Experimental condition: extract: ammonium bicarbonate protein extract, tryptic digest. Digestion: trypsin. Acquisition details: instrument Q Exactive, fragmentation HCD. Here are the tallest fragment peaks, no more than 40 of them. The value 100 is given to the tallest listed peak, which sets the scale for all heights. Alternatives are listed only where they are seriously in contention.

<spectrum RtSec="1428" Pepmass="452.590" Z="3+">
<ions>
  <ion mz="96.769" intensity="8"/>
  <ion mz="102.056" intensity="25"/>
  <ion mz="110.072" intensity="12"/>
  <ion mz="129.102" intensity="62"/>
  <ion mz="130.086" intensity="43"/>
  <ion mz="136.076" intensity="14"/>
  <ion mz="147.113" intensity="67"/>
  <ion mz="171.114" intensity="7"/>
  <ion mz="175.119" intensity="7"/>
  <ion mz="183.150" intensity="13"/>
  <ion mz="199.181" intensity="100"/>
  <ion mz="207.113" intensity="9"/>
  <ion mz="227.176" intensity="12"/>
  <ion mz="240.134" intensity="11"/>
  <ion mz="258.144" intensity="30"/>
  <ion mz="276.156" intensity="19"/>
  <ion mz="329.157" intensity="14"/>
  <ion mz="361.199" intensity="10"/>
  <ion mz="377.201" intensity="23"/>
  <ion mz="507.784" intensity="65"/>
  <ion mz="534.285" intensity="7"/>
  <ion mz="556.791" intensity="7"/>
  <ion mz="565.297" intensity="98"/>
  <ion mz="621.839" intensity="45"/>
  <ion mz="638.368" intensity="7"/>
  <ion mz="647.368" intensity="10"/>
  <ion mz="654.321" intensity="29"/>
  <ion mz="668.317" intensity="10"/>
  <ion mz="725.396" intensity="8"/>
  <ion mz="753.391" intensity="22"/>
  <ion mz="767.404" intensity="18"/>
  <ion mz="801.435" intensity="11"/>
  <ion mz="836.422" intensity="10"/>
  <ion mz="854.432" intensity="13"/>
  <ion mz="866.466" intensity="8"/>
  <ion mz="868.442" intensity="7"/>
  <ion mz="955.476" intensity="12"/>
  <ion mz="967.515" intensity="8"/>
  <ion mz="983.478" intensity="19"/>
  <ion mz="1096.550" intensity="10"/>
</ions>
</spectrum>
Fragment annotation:
| m/z | ion |
|---|---|
| 147.11 | y1 |
| 276.16 | y2 |
| 377.20 | y3 |
| 801.44 | y7 |
| 507.78 | y9 2+ |
| 565.30 | y10 2+ |
| 621.84 | y11 2+ |
| 227.18 | b2 |
| 129.10 | y1-H2O |
| 130.09 | y1-NH3 |
| 258.14 | y2-H2O |
| 199.18 | a2 |
| 329.16 | internal DGR |
| 102.06 | immonium E |
Proposed sequence: IIDGRPVEVTEK, high, 99%
Modifications: none
Formula: C59H102N16O20
Monoisotopic mass: 1354.7456 Da
Explained intensity: 67%
Cleavages seen: 7 of 11
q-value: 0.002
Order not fixed by the main ion series: G4-R5, P6-V9